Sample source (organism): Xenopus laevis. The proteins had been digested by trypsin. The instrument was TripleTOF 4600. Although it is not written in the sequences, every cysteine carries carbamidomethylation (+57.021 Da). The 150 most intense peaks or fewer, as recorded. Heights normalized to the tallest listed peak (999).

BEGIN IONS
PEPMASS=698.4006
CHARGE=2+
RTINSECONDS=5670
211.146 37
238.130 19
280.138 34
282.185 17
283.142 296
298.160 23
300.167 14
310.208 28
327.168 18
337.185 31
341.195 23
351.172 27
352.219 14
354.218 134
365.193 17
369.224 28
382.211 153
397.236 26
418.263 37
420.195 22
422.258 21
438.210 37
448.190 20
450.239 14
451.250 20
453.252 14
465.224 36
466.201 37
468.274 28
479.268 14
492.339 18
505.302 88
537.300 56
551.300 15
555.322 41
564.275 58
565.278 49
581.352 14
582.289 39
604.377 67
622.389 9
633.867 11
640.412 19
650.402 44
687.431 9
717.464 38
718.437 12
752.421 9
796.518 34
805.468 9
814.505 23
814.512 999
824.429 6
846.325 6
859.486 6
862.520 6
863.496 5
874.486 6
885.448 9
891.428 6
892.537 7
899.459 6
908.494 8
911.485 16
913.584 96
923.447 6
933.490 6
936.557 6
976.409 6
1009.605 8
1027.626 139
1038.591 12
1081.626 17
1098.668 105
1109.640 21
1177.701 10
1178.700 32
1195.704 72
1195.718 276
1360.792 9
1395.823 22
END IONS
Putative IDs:
#1 EAPANVPLVSASIK | 99%
Mods: none; Molecular formula: C62H106N16O20; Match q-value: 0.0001; Residues whose order the peaks leave open: A11-K14
Ions assigned:
283.142 internal-PAN
351.172 b4-H2O
382.211 internal-PANV
418.263 y4
466.201 b5-NH3
479.268 internal-PANVP
505.302 y5
555.322 internal-PLVSAS
564.275 b6-H2O
582.289 b6
604.377 y6
633.867 y13++
717.464 y7
814.505 y8
874.486 b9-NH3
913.584 y9
1009.605 y10-H2O
1027.626 y10
1081.626 y11-NH3
1098.668 y11
1177.701 y12-H2O
1178.700 y12-NH3
1195.704 y12